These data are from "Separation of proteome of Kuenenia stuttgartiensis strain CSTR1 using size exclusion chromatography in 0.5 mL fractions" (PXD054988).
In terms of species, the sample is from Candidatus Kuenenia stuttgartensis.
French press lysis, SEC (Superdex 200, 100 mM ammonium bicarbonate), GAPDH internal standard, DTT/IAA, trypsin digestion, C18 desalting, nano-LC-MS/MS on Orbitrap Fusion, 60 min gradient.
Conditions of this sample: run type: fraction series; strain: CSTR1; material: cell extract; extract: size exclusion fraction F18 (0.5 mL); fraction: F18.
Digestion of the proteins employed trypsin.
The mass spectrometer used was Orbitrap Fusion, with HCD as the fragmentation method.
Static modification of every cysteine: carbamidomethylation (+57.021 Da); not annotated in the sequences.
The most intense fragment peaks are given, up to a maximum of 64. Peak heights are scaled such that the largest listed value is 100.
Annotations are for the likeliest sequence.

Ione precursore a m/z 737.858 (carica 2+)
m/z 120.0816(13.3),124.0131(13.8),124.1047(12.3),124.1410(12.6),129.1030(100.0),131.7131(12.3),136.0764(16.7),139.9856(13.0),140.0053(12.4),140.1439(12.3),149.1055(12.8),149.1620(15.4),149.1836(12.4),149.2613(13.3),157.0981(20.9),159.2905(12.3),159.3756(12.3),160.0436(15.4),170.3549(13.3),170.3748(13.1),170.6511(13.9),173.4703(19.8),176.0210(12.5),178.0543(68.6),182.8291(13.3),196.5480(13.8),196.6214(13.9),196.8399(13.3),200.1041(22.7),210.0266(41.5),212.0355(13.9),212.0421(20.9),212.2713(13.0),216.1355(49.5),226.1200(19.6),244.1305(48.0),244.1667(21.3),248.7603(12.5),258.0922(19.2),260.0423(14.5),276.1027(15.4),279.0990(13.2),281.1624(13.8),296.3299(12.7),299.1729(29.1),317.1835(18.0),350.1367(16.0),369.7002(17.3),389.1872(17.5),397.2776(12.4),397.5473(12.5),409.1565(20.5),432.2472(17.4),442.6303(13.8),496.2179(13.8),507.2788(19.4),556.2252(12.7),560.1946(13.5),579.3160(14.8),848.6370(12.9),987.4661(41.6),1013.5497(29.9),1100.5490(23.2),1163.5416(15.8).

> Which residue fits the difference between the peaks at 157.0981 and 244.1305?
Gap 87.0324: serine (S), residue mass 87.0320.

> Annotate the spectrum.
y2 (244.1667), y4 (432.2472), y5 (579.3160), y8 (987.4661), y9 (1100.5490), b2 (157.0981), b3 (244.1305), b3-H2O (226.1200), a2 (129.1030), a3 (216.1355), internal-GSM-H2O (258.0922), internal-GSM (276.1027), internal-TSK-H2O (299.1729), internal-TSK (317.1835), internal-GSML (389.1872), internal-CTF (409.1565), internal-CTFF (556.2252), imm F (120.0816)

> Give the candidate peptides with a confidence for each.
VGSMLCTFFTSKP [99%]